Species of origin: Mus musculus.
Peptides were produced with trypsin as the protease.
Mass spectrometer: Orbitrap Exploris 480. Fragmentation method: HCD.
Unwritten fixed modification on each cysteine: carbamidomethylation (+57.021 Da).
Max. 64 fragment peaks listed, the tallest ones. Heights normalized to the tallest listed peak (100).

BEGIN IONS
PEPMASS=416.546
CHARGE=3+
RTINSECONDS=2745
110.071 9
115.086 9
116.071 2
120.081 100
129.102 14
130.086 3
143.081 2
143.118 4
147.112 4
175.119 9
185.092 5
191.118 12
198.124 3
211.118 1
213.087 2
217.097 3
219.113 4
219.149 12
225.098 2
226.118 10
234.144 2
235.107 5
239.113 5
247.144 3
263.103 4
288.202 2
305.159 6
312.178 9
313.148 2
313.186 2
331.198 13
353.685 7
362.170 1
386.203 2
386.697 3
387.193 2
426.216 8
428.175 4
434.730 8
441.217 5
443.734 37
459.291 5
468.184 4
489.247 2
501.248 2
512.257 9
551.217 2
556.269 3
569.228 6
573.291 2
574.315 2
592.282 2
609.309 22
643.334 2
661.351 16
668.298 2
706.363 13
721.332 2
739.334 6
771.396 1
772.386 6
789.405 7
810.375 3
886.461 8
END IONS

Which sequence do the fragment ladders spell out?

In neutral form, the 3+ precursor at m/z 416.546 has a mass of 1246.616 Da.

y series from the C-terminal end, starting value H2O + H+ (19.018):
y1 147.112: +128.094 = K
y2 234.144: +87.032 = S
y3 331.198: +97.054 = P
y4 459.291: +128.093 = K
y5 574.315: +115.024 = D
y6 661.351: +87.036 = S
y7 789.405: +128.054 = Q
y8 886.461: +97.056 = P
Taking the last y ion from MH+ leaves 361.16 = a stretch that the mass alone does not identify

The b-ion series, read from the N-terminus, with a start of 1.007 (one proton):
b2 247.144: +246.137 = a gap consistent with F + V
b3 362.170: +115.026 = D

These steps get as far as <246.137>DPQSDKPSK, leaving the gaps open.

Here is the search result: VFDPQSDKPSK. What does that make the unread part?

VF weighs 246.137, for the gap of 246.137.
The peptide's calculated mass is 1246.619 Da.

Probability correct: 0.99
Labelled peaks: {"120.08": "immonium F", "129.10": "y1-H2O", "130.09": "y1-NH3", "147.11": "y1", "185.09": "internal PS", "198.12": "internal PQ-CO", "213.09": "internal DP", "219.15": "a2", "226.12": "internal PQ", "234.14": "y2", "235.11": "internal FD-CO", "247.14": "b2", "263.10": "internal FD", "313.15": "internal PQS", "313.19": "y3-H2O", "331.20": "y3", "362.17": "b3", "386.20": "y7-H2O^2+", "386.70": "y7-NH3^2+", "428.18": "internal DPQS", "434.73": "y8-H2O^2+", "441.22": "b4-H2O", "443.73": "y8^2+", "459.29": "y4", "501.25": "y9^2+", "556.27": "internal PQSDK", "574.32": "y5", "643.33": "y6-H2O", "661.35": "y6", "771.40": "y7-H2O", "772.39": "y7-NH3", "789.41": "y7", "886.46": "y8"}